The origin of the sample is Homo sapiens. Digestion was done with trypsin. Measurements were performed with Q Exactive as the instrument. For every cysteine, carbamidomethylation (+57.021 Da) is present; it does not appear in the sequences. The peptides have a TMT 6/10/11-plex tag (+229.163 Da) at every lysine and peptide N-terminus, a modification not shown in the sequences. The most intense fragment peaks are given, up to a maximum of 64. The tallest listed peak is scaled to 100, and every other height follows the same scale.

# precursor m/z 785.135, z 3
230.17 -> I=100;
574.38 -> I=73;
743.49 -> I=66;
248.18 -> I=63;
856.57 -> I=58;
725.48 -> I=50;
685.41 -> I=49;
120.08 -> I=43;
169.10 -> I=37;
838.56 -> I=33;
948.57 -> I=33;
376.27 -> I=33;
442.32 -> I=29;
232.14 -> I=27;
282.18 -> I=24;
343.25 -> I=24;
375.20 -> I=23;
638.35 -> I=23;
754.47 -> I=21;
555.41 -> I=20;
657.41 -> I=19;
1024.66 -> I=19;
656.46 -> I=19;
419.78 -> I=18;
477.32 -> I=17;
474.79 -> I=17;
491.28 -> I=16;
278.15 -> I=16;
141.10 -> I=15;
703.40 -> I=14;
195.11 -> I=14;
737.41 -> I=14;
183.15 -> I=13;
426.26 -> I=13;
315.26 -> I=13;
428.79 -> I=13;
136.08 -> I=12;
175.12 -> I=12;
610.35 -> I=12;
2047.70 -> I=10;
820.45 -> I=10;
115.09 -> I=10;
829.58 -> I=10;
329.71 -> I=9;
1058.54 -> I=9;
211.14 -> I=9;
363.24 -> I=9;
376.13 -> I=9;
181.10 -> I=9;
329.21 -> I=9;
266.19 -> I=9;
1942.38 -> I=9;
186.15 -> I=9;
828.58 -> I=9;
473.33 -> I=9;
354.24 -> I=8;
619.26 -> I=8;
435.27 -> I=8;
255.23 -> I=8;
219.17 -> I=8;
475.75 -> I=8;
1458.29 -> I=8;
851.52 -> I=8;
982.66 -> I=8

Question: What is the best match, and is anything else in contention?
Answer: IVLTSLPALAVPPPT[Phospho]PTK (very high, 99%)

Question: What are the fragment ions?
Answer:
230.17,whole tag
574.38,y3
743.49,b5
856.57,b6
725.48,b5-H2O
169.10,PA internal
838.56,b6-H2O
948.57,y7-H3PO4
376.27,y1
442.32,b2
282.18,LPA internal
343.25,b1
754.47,y5-H3PO4
555.41,b3
657.41,y4-H3PO4
1024.66,b8
656.46,b4
477.32,y2
474.79,y7-H3PO4^2
141.10,PA-CO internal
195.11,PP internal
183.15,LP-CO internal
426.26,y6-H3PO4^2
315.26,a1
211.14,LP internal
376.13,PPT[Phospho] internal
329.21,y4-H3PO4^2
828.58,a6
851.52,y6-H3PO4

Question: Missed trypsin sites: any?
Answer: There are none.

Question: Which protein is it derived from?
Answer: Deformed epidermal autoregulatory factor 1 homolog (DEAF1, O75398), residues 418 to 435.

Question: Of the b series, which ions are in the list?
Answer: b1, b2, b3, b4, b5, b6 and b8.

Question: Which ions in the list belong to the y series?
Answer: y1, y2 and y3.